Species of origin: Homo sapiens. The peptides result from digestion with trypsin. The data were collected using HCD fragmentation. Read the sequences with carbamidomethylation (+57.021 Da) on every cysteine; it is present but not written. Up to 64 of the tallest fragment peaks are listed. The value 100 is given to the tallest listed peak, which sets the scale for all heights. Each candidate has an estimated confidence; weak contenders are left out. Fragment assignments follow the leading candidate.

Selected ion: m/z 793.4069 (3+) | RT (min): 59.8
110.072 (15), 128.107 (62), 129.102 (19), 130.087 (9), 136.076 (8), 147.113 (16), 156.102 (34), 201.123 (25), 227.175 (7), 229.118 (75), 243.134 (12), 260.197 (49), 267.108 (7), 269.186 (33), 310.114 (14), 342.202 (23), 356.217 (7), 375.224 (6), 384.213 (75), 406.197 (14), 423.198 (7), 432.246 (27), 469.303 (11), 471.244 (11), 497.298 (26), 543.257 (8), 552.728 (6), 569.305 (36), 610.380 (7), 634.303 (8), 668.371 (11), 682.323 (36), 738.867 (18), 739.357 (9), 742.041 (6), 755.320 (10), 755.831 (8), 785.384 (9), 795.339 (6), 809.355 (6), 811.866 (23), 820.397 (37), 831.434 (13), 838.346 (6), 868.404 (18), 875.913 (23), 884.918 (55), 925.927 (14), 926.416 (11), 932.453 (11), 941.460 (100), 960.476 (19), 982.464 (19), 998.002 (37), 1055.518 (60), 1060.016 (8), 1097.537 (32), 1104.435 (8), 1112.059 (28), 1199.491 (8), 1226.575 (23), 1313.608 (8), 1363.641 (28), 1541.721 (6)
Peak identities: Imm-H = 110.07, a1 = 128.11, y1-H2O = 129.10, y1-NH3 = 130.09, Imm-Y = 136.08, y1 = 147.11, b1 = 156.10, int(LD-CO) = 201.12, int(IL) = 227.18, int(LD) = 229.12, int(LE) = 243.13, y2 = 260.20, int(HE) = 267.11, b2 = 269.19, int(HGD) = 310.11, int(LDI) = 342.20, a3 = 356.22, y3 = 375.22, b3 = 384.21, int(LEY) = 406.20, int(HGDI) = 423.20, y4 = 432.25, a4 = 469.30, int(DILE) = 471.24, b4 = 497.30, int(EYIH) = 543.26, y5 = 569.31, b5 = 610.38, y6 = 668.37, y11(2+) = 682.32, y12(2+) = 738.87, y13(2+) = 820.40, y7 = 831.43, y14-H2O(2+) = 875.91, y14(2+) = 884.92, y15-H2O(2+) = 932.45, y15(2+) = 941.46, y8 = 960.48, y16(2+) = 998.00, y17(2+) = 1055.52, b17(2+) = 1060.02, y9 = 1097.54, y18(2+) = 1112.06, y10 = 1226.58, y11 = 1363.64
Candidate: [Acetyl]-ILDILEYIHEHEYVHGDIK
Confidence in the match: 0.99
Modified residues: acetylation on the N-terminus; Formula: C110H164N26O33; Theoretical neutral mass: 2377.1954 Da; Precursor error: +1.5 ppm; Source protein: Serine/threonine-protein kinase VRK1 (VRK1, Q99986); Position in protein: 161-179; Protein's organism: Homo sapiens